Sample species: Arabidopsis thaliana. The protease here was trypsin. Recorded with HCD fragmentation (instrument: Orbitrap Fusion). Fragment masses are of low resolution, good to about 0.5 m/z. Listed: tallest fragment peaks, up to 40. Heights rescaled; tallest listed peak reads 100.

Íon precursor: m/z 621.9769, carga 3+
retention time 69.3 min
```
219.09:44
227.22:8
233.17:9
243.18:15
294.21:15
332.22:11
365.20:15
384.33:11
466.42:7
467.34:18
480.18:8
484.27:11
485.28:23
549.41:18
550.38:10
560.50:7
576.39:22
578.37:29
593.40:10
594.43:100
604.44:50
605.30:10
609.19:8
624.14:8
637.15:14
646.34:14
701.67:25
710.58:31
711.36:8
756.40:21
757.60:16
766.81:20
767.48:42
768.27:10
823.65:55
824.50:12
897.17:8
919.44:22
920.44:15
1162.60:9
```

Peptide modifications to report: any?
The answer is no.

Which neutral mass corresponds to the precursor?
With 1.00728 as the proton mass, (m/z − 1.00728) × 3 = 1862.909 Da.

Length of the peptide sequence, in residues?
Peptide length = 15 residues.

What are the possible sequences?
{"AFLLEENKYFEDAFK": 0.99}

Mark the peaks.
y2 294.21; y3 365.20; y4 480.18; y5 609.19; y6 756.40; y7 919.44; y11++ 710.58; y12++ 766.81; y13++ 823.65; y13+++ 549.41; y14++ 897.17; b2 219.09; b3 332.22; y7 isotope 920.44

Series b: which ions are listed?
b2 and b3.

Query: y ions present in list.
y2, y3, y4, y5, y6, y7, y11, y12, y13 and y14.

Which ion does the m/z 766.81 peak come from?
The peak at m/z 766.81 comes from y12++, that is, the last 12 residues (LEENKYFEDAFK), charge 2+.